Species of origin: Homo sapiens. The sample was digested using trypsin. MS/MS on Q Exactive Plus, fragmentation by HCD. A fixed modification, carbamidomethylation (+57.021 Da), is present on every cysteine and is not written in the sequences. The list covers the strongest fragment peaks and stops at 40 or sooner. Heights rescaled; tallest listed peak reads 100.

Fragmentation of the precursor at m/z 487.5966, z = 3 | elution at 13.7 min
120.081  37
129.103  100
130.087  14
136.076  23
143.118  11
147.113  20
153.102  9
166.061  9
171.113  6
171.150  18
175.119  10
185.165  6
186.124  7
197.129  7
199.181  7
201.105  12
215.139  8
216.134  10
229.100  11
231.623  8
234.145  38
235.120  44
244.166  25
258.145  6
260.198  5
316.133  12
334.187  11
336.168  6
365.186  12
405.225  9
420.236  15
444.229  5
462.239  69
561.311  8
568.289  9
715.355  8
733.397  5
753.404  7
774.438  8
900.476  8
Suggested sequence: GKPHVAYFVPMSK
Posterior probability: 99%
Modified residues: none | Mass error: +2.3 ppm | Share of listed intensity explained: 81% | Bonds covered: 8 of 12 | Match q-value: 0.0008 | Protein match: Tyrosine--tRNA ligase, cytoplasmic (YARS1, P54577) | Species: Homo sapiens | Observed mass: 1459.768 Da | Specificity: one end was not made by the enzyme | Residues the ladder does not order: G1-K2, P3-H4, V5-Y7
Fragment assignments:
120.081  37 <imm. F>
129.103  100 <y1-H2O>
130.087  14 <y1-NH3>
136.076  23 <imm. Y>
143.118  11 <int(VA-CO)>
147.113  20 <y1>
153.102  9 <unknown>
166.061  9 <unknown>
171.113  6 <int(VA)>
171.150  18 <unknown>
175.119  10 <unknown>
185.165  6 <unknown>
186.124  7 <b2>
197.129  7 <int(VP)>
199.181  7 <unknown>
201.105  12 <int(PM-CO)>
215.139  8 <unknown>
216.134  10 <y2-H2O>
229.100  11 <int(PM)>
231.623  8 <y4++>
234.145  38 <y2>
235.120  44 <int(PH)>
244.166  25 <unknown>
258.145  6 <unknown>
260.198  5 <unknown>
316.133  12 <int(PMS)>
334.187  11 <int(PHV)>
336.168  6 <unknown>
365.186  12 <y3>
405.225  9 <int(PHVA)>
420.236  15 <b4>
444.229  5 <y4-H2O>
462.239  69 <y4>
561.311  8 <y5>
568.289  9 <int(PHVAY)>
715.355  8 <int(PHVAYF)>
733.397  5 <unknown>
753.404  7 <b7>
774.438  8 <unknown>
900.476  8 <b8>